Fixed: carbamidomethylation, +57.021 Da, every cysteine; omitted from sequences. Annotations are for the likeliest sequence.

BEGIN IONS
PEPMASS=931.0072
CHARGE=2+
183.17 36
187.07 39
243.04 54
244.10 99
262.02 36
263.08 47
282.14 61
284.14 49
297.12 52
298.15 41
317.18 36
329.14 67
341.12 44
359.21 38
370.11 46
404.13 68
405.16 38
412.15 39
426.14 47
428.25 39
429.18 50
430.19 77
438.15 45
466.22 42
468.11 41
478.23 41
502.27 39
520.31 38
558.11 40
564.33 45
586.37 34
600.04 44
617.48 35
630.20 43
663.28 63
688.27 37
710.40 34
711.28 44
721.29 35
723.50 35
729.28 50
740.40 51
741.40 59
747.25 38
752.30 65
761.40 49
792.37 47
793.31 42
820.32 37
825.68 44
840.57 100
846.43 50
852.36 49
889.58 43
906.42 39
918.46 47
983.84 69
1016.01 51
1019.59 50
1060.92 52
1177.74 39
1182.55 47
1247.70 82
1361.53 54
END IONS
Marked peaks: 244.10 is y2+, 520.31 is y4+, 761.40 is y6+, 1019.59 is y9+, 1247.70 is y11+, 187.07 is b2+, 428.25 is b4+, 502.27 is y4-H2O+, 282.14 is b3-H2O+
Call: VSIQSVEVNSGLQYLPK - 0.90
Calculated mass: 1859.9993 Da
Error: +0.3 ppm
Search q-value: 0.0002
Protein match: Diaminopimelate decarboxylase (lysA, Q112C4)

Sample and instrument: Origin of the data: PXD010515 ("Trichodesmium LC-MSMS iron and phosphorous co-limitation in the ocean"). Sample source (organism): Trichodesmium erythraeum IMS101. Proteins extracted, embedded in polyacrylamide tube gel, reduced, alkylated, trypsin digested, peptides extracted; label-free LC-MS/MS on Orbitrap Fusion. Recorded for this sample: strain: IMS101. The proteins underwent trypsin digestion. Data were collected on Orbitrap Fusion. Fragment tolerance: 0.5 m/z.